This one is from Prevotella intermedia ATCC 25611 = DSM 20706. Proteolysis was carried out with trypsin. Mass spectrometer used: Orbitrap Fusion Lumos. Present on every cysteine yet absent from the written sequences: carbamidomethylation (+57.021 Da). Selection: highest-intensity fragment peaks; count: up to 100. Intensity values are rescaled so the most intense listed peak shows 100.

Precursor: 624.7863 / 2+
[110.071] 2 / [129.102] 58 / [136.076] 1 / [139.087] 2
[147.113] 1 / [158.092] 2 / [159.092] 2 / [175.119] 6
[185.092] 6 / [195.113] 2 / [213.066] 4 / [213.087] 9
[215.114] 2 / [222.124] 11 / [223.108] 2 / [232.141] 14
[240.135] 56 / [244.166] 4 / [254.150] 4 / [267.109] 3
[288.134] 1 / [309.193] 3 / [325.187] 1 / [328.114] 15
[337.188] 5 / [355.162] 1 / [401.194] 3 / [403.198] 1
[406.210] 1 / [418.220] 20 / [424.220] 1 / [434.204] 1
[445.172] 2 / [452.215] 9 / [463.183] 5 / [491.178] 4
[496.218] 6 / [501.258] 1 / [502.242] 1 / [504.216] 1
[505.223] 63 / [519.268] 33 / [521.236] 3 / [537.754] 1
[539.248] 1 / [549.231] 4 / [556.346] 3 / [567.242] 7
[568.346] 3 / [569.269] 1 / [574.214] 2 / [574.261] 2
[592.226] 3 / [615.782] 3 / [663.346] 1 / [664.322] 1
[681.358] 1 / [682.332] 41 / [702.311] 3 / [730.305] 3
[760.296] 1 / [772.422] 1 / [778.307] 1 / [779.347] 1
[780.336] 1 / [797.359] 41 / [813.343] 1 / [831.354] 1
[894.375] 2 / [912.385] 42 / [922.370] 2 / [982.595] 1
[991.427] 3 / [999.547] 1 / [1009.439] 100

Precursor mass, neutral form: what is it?
1247.558 Da, which is the difference m/z − 1.00728 multiplied by 2.

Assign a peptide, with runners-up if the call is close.
1) [Gln->pyro-Glu]-QKPDDYTWGR (0.99)

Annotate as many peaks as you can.
175.119 y1; 232.141 y2; 418.220 y3; 519.268 y4; 682.332 y5; 797.359 y6; 912.385 y7; 1009.439 y8; 505.223 y8^2; 569.269 y9^2; 240.135 b2; 337.188 b3; 452.215 b4; 567.242 b5; 730.305 b6; 831.354 b7; 158.092 y1-17; 215.114 y2-17; 401.194 y3-17; 501.258 y4-18; 502.242 y4-17; 664.322 y5-18; 779.347 y6-18; 780.336 y6-17; 894.375 y7-18; 991.427 y8-18; 496.218 y8-18^2; 222.124 b2-18; 223.108 b2-17; 434.204 b4-18; 549.231 b5-18; 813.343 b7-18; 309.193 a3; 424.220 a4; 539.248 a5; 702.311 a6; 615.782 parent-18^2; 185.092 internal PD-28; 213.087 internal PD; 288.134 internal TW; 328.114 internal PDD; 491.178 internal PDDY; 592.226 internal PDDYT; 778.307 internal PDDYTW; 136.076 Y immonium; 159.092 W immonium

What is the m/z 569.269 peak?
The ion y9^2 gives the peak at m/z 569.269; it corresponds to the last 9 residues (KPDDYTWGR), charge 2+.

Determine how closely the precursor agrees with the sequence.
The error is +0.8 ppm, given a calculated m/z of 624.7858.

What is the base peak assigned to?
m/z 1009.439 corresponds to y8, i.e. the last 8 residues (PDDYTWGR), charge 1+.

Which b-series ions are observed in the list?
b2, b3, b4, b5, b6 and b7.